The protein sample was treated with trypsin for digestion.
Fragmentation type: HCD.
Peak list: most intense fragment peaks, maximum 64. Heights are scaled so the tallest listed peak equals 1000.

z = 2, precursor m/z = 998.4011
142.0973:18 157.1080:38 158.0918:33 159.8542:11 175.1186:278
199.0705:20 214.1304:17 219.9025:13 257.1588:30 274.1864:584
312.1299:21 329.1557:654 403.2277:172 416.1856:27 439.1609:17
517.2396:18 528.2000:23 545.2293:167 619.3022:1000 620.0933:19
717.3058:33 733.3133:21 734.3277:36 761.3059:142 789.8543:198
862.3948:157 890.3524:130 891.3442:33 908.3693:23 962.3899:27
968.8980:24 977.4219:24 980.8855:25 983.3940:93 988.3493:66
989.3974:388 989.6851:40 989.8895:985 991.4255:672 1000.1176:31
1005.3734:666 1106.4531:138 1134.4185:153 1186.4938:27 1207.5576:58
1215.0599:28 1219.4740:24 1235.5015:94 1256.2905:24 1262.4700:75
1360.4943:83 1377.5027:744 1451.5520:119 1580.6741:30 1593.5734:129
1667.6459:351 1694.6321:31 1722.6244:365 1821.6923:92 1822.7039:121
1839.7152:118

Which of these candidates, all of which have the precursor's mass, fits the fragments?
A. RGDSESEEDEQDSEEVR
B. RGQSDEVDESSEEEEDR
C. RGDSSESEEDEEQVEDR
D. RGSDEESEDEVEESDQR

Chosen: A (RGDSESEEDEQDSEEVR).

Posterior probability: 0.99
Ion assignments: 157.1080 = y1-H2O+ | 158.0918 = y1-NH3+ | 175.1186 = y1+ | 214.1304 = b2+ | 257.1588 = y2-NH3+ | 274.1864 = y2+ | 312.1299 = b3-NH3+ | 329.1557 = b3+ | 403.2277 = y3+ | 416.1856 = b4+ | 528.2000 = b5-NH3+ | 545.2293 = b5+ | 619.3022 = y5+ | 717.3058 = y6-NH3+ | 733.3133 = a7+ | 734.3277 = y6+ | 761.3059 = b7+ | 862.3948 = y7+ | 890.3524 = b8+ | 988.3493 = b9-NH3+ | 989.3974 = precursor-H2O++ | 989.8895 = precursor-NH3++ | 991.4255 = y8+ | 1005.3734 = b9+ | 1106.4531 = y9+ | 1134.4185 = b10+ | 1235.5015 = y10+ | 1262.4700 = b11+ | 1360.4943 = b12-NH3+ | 1377.5027 = b12+ | 1451.5520 = y12+ | 1593.5734 = b14+ | 1667.6459 = y14+ | 1722.6244 = b15+ | 1821.6923 = b16+ | 1822.7039 = b16+ isotope | 1839.7152 = y16+